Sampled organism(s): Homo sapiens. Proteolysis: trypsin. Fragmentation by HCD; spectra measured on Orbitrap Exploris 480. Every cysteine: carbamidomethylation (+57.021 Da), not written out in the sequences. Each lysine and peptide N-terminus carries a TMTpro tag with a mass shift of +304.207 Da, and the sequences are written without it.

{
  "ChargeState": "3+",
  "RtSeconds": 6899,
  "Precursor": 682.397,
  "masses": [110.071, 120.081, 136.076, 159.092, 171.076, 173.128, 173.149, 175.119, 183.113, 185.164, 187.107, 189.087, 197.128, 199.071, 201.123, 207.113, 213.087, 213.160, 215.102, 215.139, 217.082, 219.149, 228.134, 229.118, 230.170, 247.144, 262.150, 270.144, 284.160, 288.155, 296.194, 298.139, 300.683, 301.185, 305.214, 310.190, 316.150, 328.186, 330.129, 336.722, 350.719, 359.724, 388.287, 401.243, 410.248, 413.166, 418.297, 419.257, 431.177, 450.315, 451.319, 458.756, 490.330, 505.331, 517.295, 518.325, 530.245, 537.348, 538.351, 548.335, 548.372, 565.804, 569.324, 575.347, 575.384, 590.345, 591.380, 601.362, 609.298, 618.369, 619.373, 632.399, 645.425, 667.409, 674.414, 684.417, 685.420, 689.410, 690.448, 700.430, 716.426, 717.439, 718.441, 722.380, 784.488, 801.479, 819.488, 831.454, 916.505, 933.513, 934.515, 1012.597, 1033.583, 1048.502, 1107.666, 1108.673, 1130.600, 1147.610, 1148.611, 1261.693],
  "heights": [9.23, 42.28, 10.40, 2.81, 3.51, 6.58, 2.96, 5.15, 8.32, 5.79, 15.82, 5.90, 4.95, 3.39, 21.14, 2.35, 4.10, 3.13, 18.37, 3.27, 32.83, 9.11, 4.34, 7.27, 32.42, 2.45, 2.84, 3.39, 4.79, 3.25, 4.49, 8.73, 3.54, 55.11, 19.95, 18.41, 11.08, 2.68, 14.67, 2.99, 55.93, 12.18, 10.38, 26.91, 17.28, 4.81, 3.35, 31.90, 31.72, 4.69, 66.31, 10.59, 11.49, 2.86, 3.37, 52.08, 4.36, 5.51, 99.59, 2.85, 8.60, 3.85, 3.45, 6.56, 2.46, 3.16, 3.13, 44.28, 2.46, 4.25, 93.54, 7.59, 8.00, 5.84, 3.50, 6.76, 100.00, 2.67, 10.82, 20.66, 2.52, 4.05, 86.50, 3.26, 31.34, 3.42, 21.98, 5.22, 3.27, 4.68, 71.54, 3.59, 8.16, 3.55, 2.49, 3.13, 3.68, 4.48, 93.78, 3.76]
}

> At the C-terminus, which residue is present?
K (lysine).

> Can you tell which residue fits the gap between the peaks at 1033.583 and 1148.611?
The separation is 115.028, consistent with aspartate (D) at residue mass 115.027.

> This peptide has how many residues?
It contains 13 residues.

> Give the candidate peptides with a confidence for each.
NVTVTDVDIVFSK
Confidence: 99%

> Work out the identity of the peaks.
120.081 = imm. F, 173.128 = int(VT-CO), 183.113 = int(VT-H2O), 185.164 = int(IV-CO), 187.107 = int(DV-CO), 189.087 = int(TD-CO), 199.071 = int(TD-H2O), 201.123 = int(VT), 213.160 = int(IV), 215.102 = int(DV), 217.082 = int(TD), 219.149 = int(VF-CO), 229.118 = int(DI), 247.144 = int(VF), 298.139 = int(VTD-H2O), 305.214 = cleaved tag, 316.150 = int(VTD), 328.186 = int(VDI), 330.129 = int(DVD), 419.257 = b1, 431.177 = int(TDVD), 451.319 = y1, 490.330 = a2, 518.325 = b2, 538.351 = y2, 591.380 = a3, 601.362 = b3-H2O, 619.373 = b3, 667.409 = y3-H2O, 685.420 = y3, 690.448 = a4, 700.430 = b4-H2O, 718.441 = b4, 784.488 = y4, 801.479 = b5-H2O, 819.488 = b5, 916.505 = b6-H2O, 934.515 = b6, 1012.597 = y6, 1033.583 = b7, 1130.600 = b8-H2O, 1148.611 = b8, 1261.693 = b9

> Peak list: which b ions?
b1, b2, b3, b4, b5, b6, b7, b8 and b9.

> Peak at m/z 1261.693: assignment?
The peak at m/z 1261.693 belongs to b9, i.e. the first 9 residues (NVTVTDVDI), charge 1+.

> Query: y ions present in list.
y1, y2, y3, y4 and y6.

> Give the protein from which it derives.
Tubulin polymerization-promoting protein (TPPP, O94811), residues 90 to 102.